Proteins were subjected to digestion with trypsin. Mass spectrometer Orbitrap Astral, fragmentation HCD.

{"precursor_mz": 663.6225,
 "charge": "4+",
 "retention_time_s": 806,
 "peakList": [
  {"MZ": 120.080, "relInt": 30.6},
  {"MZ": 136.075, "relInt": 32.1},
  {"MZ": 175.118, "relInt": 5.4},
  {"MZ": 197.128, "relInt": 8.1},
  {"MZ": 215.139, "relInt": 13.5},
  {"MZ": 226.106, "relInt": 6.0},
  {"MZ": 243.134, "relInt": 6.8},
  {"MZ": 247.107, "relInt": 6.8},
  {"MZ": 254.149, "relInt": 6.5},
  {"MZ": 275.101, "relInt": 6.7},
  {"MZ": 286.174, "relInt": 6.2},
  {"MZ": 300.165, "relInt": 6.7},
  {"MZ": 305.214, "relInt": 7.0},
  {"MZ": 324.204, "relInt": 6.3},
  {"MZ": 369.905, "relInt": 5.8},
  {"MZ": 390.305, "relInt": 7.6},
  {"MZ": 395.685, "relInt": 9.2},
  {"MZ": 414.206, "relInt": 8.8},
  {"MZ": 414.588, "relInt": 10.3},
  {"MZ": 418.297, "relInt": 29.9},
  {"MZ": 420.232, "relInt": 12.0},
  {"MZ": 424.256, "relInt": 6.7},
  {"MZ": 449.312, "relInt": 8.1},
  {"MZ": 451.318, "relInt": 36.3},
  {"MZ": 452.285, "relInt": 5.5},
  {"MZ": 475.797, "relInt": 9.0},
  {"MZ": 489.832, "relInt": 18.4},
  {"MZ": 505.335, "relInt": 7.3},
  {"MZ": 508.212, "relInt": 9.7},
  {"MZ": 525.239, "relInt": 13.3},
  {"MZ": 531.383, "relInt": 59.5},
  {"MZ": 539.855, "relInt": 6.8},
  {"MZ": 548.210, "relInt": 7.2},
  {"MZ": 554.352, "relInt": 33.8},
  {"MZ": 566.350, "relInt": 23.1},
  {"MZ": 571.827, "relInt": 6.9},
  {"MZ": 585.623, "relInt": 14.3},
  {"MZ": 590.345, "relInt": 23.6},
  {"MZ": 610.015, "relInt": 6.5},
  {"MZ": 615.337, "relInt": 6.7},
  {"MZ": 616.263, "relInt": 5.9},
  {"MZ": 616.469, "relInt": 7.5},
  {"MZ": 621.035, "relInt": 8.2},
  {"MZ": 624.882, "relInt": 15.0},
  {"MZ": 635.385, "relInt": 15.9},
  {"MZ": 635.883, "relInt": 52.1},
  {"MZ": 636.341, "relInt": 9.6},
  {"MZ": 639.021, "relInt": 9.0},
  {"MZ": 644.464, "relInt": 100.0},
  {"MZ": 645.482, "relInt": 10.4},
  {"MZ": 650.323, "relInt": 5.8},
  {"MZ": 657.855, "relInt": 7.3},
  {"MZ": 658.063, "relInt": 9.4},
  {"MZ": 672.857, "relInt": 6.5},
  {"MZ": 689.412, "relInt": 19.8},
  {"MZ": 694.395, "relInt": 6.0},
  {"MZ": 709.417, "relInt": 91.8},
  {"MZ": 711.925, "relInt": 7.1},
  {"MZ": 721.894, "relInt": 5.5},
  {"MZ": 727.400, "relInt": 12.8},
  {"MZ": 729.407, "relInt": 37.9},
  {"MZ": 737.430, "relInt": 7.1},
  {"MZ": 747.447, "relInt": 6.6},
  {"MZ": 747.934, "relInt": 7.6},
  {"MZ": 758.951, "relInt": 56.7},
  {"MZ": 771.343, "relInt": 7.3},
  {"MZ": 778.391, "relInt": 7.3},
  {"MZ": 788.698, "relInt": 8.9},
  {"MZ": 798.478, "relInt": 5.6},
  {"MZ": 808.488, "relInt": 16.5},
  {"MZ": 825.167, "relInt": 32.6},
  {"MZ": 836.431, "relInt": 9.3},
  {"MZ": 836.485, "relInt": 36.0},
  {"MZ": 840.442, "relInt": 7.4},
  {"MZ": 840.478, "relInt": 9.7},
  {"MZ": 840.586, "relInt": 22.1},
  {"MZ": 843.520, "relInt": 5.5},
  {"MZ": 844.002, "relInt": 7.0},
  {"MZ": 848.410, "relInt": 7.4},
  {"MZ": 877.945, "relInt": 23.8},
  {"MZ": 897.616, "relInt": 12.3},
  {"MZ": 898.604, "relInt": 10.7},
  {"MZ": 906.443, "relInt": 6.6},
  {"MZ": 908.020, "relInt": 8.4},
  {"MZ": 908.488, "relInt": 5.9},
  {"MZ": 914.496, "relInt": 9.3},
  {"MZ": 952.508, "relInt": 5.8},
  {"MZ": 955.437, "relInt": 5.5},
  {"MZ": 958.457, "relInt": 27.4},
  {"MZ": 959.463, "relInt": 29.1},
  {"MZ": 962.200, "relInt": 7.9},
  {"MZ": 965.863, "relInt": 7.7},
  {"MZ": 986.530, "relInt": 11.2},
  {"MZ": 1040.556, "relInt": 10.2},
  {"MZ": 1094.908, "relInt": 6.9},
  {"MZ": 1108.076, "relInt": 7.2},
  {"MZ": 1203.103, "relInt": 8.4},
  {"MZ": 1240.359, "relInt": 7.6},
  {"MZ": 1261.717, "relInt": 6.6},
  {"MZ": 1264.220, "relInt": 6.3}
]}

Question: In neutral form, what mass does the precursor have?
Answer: A neutral mass of 2650.461 Da follows from (m/z − 1.00728) × 4.

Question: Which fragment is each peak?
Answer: 644.464 -> b3, 531.383 -> b2, 729.407 -> y3, 451.318 -> y1, 136.075 -> Y immonium, 418.297 -> b1, 877.945 -> y13 2+, 566.350 -> y2, 840.586 -> b5, 525.239 -> int PAGGNQ, 897.616 -> b6, 420.232 -> y4-H2O 2+, 986.530 -> y5, 390.305 -> a1, 616.469 -> a3, 840.442 -> y4-NH3, 305.214 -> tag ion, 906.443 -> y14 2+, 254.149 -> int PVG

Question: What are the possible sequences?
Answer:
  [+304.2071]-LILPVGPAGGNQMLEQYDK[+304.2071], 99%